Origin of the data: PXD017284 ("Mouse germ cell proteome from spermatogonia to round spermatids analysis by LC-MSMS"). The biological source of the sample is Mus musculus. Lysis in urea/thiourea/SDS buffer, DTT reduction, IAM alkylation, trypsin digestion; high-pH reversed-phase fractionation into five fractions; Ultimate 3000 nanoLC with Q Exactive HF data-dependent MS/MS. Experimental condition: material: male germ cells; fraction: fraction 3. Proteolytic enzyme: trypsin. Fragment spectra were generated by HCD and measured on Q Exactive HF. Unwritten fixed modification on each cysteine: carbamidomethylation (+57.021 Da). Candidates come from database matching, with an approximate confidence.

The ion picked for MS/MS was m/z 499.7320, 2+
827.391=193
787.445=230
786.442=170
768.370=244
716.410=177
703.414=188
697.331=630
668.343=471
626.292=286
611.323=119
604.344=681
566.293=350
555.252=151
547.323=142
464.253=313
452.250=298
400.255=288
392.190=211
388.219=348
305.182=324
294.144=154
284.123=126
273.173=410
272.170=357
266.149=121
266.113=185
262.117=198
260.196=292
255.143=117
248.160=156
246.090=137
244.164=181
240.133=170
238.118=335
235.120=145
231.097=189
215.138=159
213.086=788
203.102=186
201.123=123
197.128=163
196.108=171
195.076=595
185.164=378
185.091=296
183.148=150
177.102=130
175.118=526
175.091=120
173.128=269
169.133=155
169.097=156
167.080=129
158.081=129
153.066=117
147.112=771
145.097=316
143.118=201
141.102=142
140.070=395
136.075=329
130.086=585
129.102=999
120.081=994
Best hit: (+42.01)-STAMNFGTK
Posterior probability: 99%
Mods: acetylation on the N-terminus | Chemical formula: C42H67N11O15S | Monoisotopic mass: 997.4539 Da | Precursor mass error: -4.4 ppm | Bonds covered: 7 of 8 | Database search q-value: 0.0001 | Protein match: Cytochrome c oxidase assembly protein COX19 (Cox19, Q8K0C8) | Taxon: Mus musculus | Measured neutral mass: 997.449 Da | Order not shown by the fragments: S1-T2
Annotated peaks:
120.081	Imm-F
129.102	y1-H2O
130.086	y1-NH3
147.112	y1
203.102	a2
213.086	b2-H2O
231.097	b2
248.160	y2
284.123	b3-H2O
305.182	y3
452.250	y4
566.293	y5
697.331	y6
768.370	y7